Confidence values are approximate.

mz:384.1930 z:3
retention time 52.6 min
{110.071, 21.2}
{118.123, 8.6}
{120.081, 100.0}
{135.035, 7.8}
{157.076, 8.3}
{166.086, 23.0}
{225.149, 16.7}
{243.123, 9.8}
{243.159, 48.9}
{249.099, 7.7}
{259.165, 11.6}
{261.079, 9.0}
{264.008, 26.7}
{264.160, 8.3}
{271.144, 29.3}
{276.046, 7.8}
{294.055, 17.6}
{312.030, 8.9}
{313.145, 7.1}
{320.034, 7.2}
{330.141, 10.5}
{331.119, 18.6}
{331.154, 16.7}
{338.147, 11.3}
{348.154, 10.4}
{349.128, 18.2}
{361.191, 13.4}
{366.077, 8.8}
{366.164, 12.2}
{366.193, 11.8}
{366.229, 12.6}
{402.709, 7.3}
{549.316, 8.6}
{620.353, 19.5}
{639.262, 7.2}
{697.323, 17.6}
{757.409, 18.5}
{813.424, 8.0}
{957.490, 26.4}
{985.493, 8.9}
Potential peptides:
#1 AEHAGVRTYF: 0.90
Calculated mass: 1149.5567 Da | Cleavages seen: 3 of 9 | Protein: Pleckstrin homology domain-containing family A member 6 (PLEKHA6, Q9Y2H5) | Residues: 128-137 | Organism: Homo sapiens | Residues whose order the peaks leave open: A1-H3, A4-R7, T8-Y9
Labelled peaks: 166.086 (y1+); 813.424 (y7+); 338.147 (b3+); 361.191 (b7++); 985.493 (b9+); 402.709 (b8-H2O++); 957.490 (a9+); 110.071 (imm. H); 120.081 (imm. F)

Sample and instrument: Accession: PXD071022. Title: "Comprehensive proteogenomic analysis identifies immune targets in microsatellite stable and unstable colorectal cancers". Organism of origin: Homo sapiens. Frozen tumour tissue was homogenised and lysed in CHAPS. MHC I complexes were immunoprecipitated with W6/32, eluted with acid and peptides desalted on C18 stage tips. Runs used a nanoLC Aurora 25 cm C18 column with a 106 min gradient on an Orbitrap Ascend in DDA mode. Sample details: material: primary tumor tissue (sigmoid colon); clinical group: colon adenocarcinoma; extract: HLA class I peptides (W6/32 immunoprecipitation). Protease treatment was omitted before the peptides were measured. MS instrument: Orbitrap Ascend.